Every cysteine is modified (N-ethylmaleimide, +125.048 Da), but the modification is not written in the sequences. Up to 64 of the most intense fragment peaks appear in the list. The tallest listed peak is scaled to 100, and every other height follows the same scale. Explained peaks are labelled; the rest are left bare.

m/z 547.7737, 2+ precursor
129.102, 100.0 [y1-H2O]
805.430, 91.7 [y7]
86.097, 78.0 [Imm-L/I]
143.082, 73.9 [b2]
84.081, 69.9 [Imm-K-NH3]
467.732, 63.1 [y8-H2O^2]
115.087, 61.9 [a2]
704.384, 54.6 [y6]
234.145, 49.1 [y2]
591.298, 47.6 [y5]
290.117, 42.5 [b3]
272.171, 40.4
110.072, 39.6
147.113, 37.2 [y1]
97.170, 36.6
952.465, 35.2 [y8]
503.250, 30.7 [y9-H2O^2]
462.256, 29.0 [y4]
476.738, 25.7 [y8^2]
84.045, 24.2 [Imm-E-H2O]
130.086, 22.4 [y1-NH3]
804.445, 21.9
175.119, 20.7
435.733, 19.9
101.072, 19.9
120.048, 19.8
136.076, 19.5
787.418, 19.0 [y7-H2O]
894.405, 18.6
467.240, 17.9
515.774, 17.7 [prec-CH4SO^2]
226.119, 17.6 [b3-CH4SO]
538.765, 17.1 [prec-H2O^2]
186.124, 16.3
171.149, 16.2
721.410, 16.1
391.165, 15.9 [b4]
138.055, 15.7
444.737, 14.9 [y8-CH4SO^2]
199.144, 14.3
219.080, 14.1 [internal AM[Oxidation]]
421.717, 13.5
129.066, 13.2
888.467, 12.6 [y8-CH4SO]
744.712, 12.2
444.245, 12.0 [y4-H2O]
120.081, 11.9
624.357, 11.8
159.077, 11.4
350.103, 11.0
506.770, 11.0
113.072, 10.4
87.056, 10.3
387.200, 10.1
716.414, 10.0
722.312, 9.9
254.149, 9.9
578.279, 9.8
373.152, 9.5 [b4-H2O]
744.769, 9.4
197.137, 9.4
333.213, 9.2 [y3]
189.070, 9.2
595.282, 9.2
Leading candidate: AAM[Oxidation]TIEQ[Deamidated]VSK
Confidence: very strong
PTMs: oxidation on M3 and deamidation on Q7 | Formula: C45H79N11O18S | Calculated monoisotopic mass: 1093.5325 Da | Mass error: +0.3 ppm | Intensity explained: 66% | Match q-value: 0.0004 | Measured neutral mass: 1093.533 Da | Residues the ladder does not order: none

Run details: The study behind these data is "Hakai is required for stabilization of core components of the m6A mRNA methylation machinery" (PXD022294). Organism of origin: Drosophila melanogaster. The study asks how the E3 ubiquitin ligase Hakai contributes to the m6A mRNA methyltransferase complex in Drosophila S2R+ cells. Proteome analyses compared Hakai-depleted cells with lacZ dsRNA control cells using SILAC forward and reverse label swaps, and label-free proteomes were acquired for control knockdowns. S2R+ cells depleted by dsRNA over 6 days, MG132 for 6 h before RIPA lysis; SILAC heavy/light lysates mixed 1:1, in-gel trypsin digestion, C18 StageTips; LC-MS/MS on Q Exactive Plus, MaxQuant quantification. Recorded for this sample: strain: S2R+; material: cells; genotype: control knockdown (lacZ dsRNA). The proteins underwent trypsin digestion. The fragmentation method was HCD, and the measurements were made on Q Exactive Plus.